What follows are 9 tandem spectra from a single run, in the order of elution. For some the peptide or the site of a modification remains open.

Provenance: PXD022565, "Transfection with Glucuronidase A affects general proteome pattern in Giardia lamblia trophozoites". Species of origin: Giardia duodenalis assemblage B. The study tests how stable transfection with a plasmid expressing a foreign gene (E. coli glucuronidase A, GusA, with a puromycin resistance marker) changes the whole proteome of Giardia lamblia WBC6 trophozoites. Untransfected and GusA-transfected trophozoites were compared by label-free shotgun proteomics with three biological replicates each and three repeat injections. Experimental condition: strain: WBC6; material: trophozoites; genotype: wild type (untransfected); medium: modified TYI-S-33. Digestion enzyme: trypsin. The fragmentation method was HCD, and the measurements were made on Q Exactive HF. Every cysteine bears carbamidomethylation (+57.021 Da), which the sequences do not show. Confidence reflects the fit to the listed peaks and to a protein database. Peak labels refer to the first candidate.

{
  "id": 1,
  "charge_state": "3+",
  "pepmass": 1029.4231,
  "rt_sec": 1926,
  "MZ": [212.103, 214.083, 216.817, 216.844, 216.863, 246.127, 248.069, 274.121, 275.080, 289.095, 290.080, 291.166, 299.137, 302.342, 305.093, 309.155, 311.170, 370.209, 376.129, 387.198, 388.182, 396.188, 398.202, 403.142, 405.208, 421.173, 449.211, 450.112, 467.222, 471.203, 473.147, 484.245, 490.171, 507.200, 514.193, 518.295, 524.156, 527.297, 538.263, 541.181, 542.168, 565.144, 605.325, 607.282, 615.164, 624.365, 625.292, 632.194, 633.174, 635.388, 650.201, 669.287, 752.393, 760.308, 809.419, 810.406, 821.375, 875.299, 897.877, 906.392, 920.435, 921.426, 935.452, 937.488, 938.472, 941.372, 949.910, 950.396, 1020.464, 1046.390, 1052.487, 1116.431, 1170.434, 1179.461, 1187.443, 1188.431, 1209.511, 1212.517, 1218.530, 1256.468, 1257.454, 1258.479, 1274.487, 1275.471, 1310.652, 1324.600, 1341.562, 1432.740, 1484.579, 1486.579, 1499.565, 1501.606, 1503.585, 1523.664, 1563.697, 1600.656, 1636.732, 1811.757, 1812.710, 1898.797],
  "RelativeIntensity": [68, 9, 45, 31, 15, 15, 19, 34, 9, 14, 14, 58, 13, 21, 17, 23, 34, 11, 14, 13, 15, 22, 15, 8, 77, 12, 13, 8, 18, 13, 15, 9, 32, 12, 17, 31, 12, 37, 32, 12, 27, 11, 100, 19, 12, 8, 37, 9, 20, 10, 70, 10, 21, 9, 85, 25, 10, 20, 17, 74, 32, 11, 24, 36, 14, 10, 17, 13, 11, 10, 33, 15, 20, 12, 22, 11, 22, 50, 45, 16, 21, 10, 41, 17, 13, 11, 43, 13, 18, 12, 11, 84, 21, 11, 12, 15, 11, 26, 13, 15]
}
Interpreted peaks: y3 at 291.166, y4 at 405.208, y5 at 518.295, y6 at 605.325, y7 at 752.393, y8 at 809.419, y9 at 937.488, y10 at 1052.487, y11 at 1212.517, y12 at 1341.562, y13 at 1501.606, y14 at 1600.656, y16 at 1811.757, y16++ at 906.392, y17 at 1898.797, y17++ at 949.910, y23++ at 1218.530, b2 at 248.069, b3 at 305.093, b4 at 376.129, b5 at 490.171, b6 at 650.201, b11 at 1116.431, b12 at 1187.443, b13 at 1274.487, y4-H2O at 387.198, y4-NH3 at 388.182, y9-NH3 at 920.435, y13-NH3 at 1484.579, y16-NH3++ at 897.877, y17-NH3++ at 941.372, y23-H2O++ at 1209.511, b5-NH3 at 473.147, b6-H2O at 632.194, b6-NH3 at 633.174, b12-NH3 at 1170.434, b13-H2O at 1256.468, b13-NH3 at 1257.454, int. PN at 212.103, int. NC at 275.080, int. CGA at 289.095, int. CE at 290.080, int. PNS at 299.137, int. PPN at 309.155, int. PNV at 311.170, int. PPNS at 396.188, int. SPNV at 398.202, int. CGAN at 403.142, int. CEC at 450.112, int. PPNSA at 467.222, int. PNVC at 471.203, int. PPNSAA at 538.263
Best match: SCGANCPPNSAASPNVCECDQGFSLNSGK as its M+1 isotope
Estimated confidence: almost certain

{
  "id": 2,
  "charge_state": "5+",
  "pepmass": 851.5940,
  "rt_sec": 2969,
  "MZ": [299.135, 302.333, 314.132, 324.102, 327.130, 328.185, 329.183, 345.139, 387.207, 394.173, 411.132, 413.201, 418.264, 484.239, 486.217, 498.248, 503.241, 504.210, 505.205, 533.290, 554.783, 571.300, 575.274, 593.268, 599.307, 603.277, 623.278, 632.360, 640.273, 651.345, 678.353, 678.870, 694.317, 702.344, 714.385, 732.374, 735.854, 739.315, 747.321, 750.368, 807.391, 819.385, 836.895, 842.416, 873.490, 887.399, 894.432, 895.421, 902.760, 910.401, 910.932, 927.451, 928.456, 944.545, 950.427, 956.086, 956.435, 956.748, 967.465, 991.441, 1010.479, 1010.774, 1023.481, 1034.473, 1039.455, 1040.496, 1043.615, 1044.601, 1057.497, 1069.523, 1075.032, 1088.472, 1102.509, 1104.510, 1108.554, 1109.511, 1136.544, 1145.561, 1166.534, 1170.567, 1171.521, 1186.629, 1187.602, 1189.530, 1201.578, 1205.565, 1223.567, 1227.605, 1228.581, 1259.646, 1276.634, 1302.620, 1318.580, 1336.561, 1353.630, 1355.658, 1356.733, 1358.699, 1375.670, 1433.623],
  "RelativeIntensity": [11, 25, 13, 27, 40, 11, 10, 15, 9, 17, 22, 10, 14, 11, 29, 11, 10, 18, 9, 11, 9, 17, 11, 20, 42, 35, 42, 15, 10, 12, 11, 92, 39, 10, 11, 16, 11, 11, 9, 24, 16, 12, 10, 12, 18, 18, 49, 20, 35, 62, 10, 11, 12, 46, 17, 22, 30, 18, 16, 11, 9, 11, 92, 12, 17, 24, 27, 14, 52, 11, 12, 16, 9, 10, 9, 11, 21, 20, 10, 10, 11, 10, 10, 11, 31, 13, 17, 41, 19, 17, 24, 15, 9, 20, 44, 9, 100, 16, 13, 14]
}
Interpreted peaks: y3 at 394.173, y5 at 593.268, y6 at 694.317, y7 at 807.391, y8 at 894.432, y9 at 1057.497, y10 at 1170.567, y11 at 1227.605, y12++ at 678.353, y13++ at 735.854, y15++ at 836.895, y18++ at 1040.496, y21++ at 1223.567, y23++ at 1353.630, y23+++ at 902.760, y24++ at 1433.623, y24+++ at 956.086, y26+++ at 1039.455, b6 at 750.368, b7 at 910.401, b8 at 1023.481, b9 at 1136.544, y4-NH3 at 505.205, b8-H2O++ at 503.241, b10-H2O at 1205.565, int. CLI at 387.207, int. SYC at 411.132
Best match: IKESEYCLISYCPYDNHFIFSDDKGLYSLTAQCSK as its M+2 isotope
Estimated confidence: almost certain

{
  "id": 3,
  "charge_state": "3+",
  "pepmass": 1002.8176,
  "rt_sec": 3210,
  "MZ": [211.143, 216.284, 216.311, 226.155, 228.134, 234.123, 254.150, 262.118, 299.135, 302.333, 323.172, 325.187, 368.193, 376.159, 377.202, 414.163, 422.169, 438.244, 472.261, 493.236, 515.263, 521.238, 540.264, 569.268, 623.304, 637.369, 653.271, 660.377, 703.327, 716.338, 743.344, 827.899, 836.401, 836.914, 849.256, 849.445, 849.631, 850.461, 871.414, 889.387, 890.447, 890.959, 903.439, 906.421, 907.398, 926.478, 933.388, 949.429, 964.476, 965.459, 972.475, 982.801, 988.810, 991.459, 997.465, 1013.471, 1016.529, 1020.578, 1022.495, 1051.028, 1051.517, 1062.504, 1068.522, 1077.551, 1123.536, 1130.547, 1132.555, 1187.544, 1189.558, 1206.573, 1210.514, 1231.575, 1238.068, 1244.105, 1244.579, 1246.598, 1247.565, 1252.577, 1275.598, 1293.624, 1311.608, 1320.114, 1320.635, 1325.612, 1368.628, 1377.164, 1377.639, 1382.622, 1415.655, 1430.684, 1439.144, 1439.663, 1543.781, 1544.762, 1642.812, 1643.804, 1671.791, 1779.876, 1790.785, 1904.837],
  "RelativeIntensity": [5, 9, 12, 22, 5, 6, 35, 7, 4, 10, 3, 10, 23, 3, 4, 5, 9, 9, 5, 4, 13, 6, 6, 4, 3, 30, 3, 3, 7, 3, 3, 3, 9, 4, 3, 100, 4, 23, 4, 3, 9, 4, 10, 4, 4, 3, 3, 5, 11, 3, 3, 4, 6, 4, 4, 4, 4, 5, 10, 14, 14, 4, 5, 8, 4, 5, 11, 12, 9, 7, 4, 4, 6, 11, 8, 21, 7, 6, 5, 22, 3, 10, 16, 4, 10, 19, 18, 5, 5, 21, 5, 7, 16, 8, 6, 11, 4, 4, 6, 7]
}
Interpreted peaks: y5 at 637.369, y7 at 849.445, y8 at 964.476, y9 at 1077.551, y11 at 1293.624, y12 at 1430.684, y13 at 1543.781, y14 at 1642.812, y15 at 1779.876, y15++ at 890.447, y17++ at 1022.495, y18++ at 1051.028, y19++ at 1132.555, y20++ at 1189.558, y21++ at 1246.598, y22++ at 1320.114, y23++ at 1377.164, b2 at 254.150, b3 at 368.193, b4 at 515.263, b6 at 743.344, b7 at 906.421, b16++ at 965.459, y11-H2O at 1275.598, y19-H2O++ at 1123.536, y21-NH3++ at 1238.068, y22-NH3++ at 1311.608, y23-NH3++ at 1368.628, b7-NH3 at 889.387, b10-NH3 at 1210.514, b17-NH3++ at 1013.471, a2 at 226.155, int. IN at 228.134, int. NF-CO at 234.123, int. NF at 262.118, int. NFN at 376.159, y14 iso1 at 1643.804
Best match: [Carbamyl]-PINFNNYGTYHVLHSELDPDSYVLR
Estimated confidence: highly likely

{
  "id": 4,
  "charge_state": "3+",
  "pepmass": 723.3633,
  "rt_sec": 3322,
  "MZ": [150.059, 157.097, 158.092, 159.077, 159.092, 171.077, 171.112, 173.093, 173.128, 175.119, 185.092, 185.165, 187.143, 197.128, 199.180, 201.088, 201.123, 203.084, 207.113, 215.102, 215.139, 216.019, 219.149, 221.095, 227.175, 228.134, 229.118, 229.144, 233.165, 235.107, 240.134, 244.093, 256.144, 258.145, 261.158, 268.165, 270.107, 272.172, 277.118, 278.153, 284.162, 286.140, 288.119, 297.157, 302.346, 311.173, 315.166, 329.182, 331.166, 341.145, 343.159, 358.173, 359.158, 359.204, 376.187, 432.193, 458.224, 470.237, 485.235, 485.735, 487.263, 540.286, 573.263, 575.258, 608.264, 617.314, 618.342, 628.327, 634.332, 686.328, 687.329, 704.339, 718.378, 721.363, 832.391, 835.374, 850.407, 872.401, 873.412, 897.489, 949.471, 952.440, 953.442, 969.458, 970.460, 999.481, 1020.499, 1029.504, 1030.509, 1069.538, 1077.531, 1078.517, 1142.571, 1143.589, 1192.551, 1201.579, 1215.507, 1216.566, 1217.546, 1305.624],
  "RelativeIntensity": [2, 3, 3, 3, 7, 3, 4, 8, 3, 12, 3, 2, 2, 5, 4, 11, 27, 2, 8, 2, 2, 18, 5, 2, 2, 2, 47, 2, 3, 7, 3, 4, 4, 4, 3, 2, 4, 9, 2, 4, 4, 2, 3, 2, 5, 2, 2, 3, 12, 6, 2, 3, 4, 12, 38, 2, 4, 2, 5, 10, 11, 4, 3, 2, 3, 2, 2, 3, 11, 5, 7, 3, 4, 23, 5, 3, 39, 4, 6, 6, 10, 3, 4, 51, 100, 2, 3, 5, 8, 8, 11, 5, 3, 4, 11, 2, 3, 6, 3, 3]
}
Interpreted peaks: y1 at 175.119, y2 at 272.172, y3 at 359.204, y4 at 487.263, y5 at 634.332, y6 at 721.363, y7 at 850.407, y8 at 949.471, y9 at 1020.499, y10 at 1077.531, y11 at 1192.551, b2 at 201.088, b3 at 288.119, b4 at 359.158, b5 at 458.224, b7 at 628.327, y1-NH3 at 158.092, y4-NH3 at 470.237, y6-NH3 at 704.339, y7-H2O at 832.391, b3-H2O at 270.107, b4-H2O at 341.145, a2 at 173.093, int. AVG at 228.134, int. SAV-H2O at 240.134, int. DGA at 244.093, int. SAV at 258.145, int. LDG at 286.140, int. SAVG at 315.166, int. DGAV at 343.159, int. FLD at 376.187
Best match: AESAVGISFLDGAVESFQSPR as its M+1 isotope
Estimated confidence: almost certain

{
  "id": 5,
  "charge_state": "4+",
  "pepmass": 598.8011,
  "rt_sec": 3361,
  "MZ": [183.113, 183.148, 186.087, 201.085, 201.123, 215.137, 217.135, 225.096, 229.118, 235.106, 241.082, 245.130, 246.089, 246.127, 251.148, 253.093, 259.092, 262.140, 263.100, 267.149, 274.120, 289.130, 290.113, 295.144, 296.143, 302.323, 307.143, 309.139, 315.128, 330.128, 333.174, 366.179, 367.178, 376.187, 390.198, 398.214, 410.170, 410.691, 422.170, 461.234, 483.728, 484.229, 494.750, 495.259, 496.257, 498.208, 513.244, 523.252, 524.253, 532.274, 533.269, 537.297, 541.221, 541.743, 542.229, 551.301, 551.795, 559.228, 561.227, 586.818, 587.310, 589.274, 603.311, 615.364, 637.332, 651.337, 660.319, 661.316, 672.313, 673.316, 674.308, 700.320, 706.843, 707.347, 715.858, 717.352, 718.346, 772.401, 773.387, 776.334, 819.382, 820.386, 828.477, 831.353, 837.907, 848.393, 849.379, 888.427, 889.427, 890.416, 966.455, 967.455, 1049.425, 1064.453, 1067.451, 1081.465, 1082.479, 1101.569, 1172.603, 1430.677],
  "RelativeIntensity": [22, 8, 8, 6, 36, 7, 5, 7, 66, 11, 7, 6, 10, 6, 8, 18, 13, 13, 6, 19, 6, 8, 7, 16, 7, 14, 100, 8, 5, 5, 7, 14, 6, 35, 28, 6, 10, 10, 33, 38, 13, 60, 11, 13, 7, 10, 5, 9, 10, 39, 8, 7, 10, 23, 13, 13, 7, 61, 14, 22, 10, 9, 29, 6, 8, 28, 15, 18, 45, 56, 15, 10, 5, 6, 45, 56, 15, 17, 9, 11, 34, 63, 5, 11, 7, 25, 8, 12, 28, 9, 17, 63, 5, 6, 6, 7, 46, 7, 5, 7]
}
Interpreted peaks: y2 at 262.140, y3 at 333.174, y4 at 390.198, y5 at 461.234, y6 at 532.274, y7 at 603.311, y8 at 717.352, y9 at 848.393, b7 at 828.477, b8++ at 494.750, b9 at 1101.569, b9++ at 551.301, b10 at 1172.603, b10++ at 586.818, b11++ at 651.337, b12++ at 715.858, b13++ at 772.401, b14++ at 837.907, y8-NH3 at 700.320, y9-NH3 at 831.353, b12-H2O++ at 706.843, b12-NH3++ at 707.347, int. AGAD at 315.128, int. AEE at 330.128
Best match: KVRPFAECLAEEIMNAAAGADK as its M+1 isotope
Estimated confidence: almost certain

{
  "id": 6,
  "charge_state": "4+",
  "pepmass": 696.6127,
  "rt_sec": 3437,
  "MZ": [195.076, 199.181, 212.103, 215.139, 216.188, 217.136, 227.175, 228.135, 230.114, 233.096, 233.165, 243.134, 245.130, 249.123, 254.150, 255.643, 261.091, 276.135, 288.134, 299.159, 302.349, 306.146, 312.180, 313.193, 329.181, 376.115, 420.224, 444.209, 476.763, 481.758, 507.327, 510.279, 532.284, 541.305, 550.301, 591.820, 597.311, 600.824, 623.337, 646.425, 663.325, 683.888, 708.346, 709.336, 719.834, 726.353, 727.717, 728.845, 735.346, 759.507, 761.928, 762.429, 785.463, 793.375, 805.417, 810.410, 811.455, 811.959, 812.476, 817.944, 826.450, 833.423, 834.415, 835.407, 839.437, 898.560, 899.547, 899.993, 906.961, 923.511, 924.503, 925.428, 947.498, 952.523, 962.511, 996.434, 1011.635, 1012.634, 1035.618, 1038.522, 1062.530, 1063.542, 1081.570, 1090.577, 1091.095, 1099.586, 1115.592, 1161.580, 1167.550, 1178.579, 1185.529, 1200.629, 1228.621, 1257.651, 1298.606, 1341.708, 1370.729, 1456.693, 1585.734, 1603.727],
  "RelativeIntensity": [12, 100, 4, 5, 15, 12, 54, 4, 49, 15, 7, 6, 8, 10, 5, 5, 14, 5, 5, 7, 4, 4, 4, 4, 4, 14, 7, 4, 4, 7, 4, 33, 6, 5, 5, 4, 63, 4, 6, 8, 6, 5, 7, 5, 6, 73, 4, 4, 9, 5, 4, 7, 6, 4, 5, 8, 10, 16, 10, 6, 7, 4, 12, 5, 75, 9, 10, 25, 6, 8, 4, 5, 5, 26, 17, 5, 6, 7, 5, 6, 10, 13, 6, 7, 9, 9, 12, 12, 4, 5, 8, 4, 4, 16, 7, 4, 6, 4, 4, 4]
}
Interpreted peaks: y2 at 312.180, y4 at 510.279, y4++ at 255.643, y5 at 597.311, y5++ at 299.159, y6 at 726.353, y7 at 839.437, y7++ at 420.224, y8 at 952.523, y8++ at 476.763, y9 at 1099.586, y9++ at 550.301, y10 at 1200.629, y10++ at 600.824, y11 at 1257.651, y12 at 1370.729, y19++ at 1090.577, b2 at 227.175, b11 at 1298.606, y6-H2O at 708.346, y6-NH3 at 709.336, y9-H2O at 1081.570, y10-H2O++ at 591.820, a2 at 199.181, int. LE-CO at 215.139, int. LM-CO at 217.136, int. ME-CO at 233.096, int. LE at 243.134, int. LM at 245.130, int. TF at 249.123, int. ME at 261.091, int. GTF-H2O at 288.134, int. GTF at 306.146, int. MED at 376.115
Best match: LLMEDPYIDHALIGTFILESPTHR as its M+2 isotope
Estimated confidence: almost certain

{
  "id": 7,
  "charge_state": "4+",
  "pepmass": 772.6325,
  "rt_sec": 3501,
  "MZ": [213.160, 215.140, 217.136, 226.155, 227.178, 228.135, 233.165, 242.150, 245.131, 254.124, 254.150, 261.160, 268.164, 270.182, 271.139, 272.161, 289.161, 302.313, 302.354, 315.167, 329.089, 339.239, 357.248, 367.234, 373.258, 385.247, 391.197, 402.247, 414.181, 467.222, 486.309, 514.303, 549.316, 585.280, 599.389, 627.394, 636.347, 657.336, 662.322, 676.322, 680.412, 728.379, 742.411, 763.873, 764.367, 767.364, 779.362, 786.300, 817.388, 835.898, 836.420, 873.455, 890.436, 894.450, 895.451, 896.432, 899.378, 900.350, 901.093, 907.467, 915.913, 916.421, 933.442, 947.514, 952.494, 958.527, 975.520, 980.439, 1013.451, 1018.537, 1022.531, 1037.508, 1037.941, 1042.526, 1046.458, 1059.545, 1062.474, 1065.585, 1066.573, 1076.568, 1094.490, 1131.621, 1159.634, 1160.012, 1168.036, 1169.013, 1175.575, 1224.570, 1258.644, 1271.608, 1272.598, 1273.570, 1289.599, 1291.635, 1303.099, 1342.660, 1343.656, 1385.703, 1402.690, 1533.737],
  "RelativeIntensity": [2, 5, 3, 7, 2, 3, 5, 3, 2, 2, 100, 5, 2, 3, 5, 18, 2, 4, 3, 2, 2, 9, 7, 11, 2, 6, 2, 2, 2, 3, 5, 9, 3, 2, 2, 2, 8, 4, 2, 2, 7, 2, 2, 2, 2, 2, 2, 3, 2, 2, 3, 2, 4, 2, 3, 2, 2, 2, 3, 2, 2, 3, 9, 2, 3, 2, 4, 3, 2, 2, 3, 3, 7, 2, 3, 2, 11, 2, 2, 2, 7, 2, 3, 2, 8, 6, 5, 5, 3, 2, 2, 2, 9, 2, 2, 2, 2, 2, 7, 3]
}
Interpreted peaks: y2 at 289.161, y3 at 402.247, y4 at 549.316, y5 at 636.347, y7 at 933.442, y7++ at 467.222, y8 at 1062.474, y9 at 1175.575, y10 at 1289.599, y11 at 1402.690, y12 at 1533.737, y12++ at 767.364, y13++ at 835.898, y14++ at 915.913, y15++ at 980.439, y16++ at 1037.941, y17++ at 1094.490, y18++ at 1168.036, y19++ at 1224.570, y22+++ at 901.093, b3 at 272.161, b4 at 385.247, b21+++ at 817.388, b23++ at 1342.660, y7-NH3 at 916.421, y10-H2O at 1271.608, y10-NH3 at 1272.598, b3-H2O at 254.150, b4-H2O at 367.234, a4 at 357.248, int. VI at 213.160, int. ML-CO at 217.136, int. LN at 228.135, int. LF-CO at 233.165, int. ML at 245.131, int. LF at 261.160, int. IPG at 268.164, int. GVL at 270.182, int. PGVLF at 514.303
Best match: ATVIPGVLFIDECHMLNIECHSFLNR as its M+2 isotope
Estimated confidence: almost certain

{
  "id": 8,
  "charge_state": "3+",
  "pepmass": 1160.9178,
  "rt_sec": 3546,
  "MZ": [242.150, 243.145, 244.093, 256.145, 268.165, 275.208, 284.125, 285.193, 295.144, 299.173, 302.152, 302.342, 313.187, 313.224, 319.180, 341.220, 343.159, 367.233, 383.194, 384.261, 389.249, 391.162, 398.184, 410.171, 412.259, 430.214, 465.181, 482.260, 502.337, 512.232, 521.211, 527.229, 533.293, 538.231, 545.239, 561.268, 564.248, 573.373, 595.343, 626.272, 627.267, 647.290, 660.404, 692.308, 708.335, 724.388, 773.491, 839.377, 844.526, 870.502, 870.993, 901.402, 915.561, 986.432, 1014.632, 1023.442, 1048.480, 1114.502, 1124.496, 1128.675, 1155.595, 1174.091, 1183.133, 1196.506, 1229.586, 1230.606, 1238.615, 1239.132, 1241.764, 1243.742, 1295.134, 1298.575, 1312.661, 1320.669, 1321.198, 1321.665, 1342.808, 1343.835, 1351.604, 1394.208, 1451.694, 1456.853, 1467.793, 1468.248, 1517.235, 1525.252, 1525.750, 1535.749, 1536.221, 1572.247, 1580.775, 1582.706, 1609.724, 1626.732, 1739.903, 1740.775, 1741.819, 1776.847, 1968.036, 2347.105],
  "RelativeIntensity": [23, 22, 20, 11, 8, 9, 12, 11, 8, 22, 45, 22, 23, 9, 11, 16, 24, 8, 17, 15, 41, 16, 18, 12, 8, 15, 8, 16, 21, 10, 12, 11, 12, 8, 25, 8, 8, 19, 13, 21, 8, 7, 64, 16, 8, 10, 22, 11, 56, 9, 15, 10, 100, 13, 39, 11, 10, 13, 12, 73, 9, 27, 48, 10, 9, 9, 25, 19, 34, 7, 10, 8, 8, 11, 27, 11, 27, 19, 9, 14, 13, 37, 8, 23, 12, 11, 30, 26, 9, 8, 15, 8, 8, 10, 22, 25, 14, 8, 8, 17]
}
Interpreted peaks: y2 at 275.208, y3 at 389.249, y4 at 502.337, y5 at 573.373, y6 at 660.404, y7 at 773.491, y8 at 844.526, y9 at 915.561, y10 at 1014.632, y11 at 1128.675, y12 at 1241.764, y13 at 1342.808, y14 at 1456.853, y16++ at 870.502, y21++ at 1183.133, y24++ at 1394.208, y26++ at 1525.252, b3 at 302.152, b4 at 430.214, b5 at 545.239, b6 at 692.308, b7 at 839.377, b8 at 986.432, b9 at 1114.502, y27-NH3++ at 1580.775, b5-H2O at 527.229, int. VAA at 242.150, int. NK at 243.145, int. QD at 244.093, int. FF at 295.144, int. AVQ at 299.173, int. VQD at 343.159, int. QDF at 391.162, int. PHY at 398.184, int. DFF at 410.171, int. QDFF at 538.231, int. PHYNN at 626.272, y26++ iso1 at 1525.750
Best match: MAVQDFFFQPHYNNPWNTLNVAAISAINKK as its M+2 isotope
Estimated confidence: highly likely

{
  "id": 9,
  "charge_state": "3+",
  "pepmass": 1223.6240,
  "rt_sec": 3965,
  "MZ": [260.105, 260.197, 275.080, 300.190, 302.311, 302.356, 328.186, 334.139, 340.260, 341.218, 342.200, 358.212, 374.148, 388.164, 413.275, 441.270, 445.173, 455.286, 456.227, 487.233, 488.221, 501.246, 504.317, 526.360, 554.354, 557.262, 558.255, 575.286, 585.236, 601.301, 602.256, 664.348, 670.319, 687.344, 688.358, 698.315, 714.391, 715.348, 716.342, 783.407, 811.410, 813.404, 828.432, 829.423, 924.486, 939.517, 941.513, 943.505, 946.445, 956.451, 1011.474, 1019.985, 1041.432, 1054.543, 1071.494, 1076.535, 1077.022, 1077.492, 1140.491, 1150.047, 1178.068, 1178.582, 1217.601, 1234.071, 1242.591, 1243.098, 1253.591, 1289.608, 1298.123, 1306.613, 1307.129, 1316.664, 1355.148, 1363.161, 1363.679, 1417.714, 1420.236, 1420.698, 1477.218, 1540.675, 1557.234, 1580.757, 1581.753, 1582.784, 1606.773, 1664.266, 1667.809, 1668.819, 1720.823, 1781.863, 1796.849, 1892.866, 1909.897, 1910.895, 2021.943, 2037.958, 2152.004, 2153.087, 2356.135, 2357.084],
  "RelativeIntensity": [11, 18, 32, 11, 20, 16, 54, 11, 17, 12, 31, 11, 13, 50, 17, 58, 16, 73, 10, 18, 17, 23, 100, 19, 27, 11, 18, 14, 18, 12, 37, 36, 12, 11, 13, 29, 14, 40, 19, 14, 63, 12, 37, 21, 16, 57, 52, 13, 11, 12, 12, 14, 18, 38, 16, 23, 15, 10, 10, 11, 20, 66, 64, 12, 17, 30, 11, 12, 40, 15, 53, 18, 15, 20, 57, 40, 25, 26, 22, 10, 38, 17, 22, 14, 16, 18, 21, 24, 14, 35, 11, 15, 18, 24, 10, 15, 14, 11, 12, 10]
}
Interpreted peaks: y2 at 260.197, y4 at 504.317, y5 at 664.348, y6 at 811.410, y7 at 939.517, y8 at 1054.543, y9 at 1217.601, y10 at 1316.664, y11 at 1417.714, y12 at 1580.757, y13 at 1667.809, y14 at 1781.863, y15 at 1910.895, y16++ at 1019.985, y17 at 2152.004, y17++ at 1076.535, y18++ at 1150.047, y19 at 2356.135, y19++ at 1178.582, y20++ at 1243.098, y21++ at 1307.129, y22++ at 1363.679, y24++ at 1477.218, y25++ at 1557.234, y26++ at 1606.773, y27++ at 1664.266, y28++ at 1720.823, b3 at 340.260, b4 at 455.286, b5 at 554.354, b6 at 714.391, b7 at 828.432, b8 at 941.513, y15-H2O at 1892.866, y16-NH3 at 2021.943, y16-NH3++ at 1011.474, y20-H2O++ at 1234.071, y21-H2O++ at 1298.123, y22-NH3++ at 1355.148, b8-NH3 at 924.486, a5 at 526.360, int. VC at 260.105, int. CN at 275.080, int. LDV at 328.186, int. EGF at 334.139, int. NLI at 341.218, int. ILD at 342.200, int. PFI at 358.212, int. VCN at 374.148, int. CNL at 388.164, int. ILDV at 441.270, int. VCNL at 487.233, int. CNLI at 501.246, y12 iso1 at 1581.753, y13 iso1 at 1668.819
Best match: LILDVCNLIQEGFLQQ[Deamidated]NSYTVYDKFCPFIK as its M+2 isotope
Estimated confidence: about even
Next best: LILDVCNLIQEGFLQQN[Deamidated]SYTVYDKFCPFIK as its M+2 isotope - less likely; LILDVCNLIQEGFLQ[Deamidated]QNSYTVYDKFCPFIK as its M+2 isotope - less likely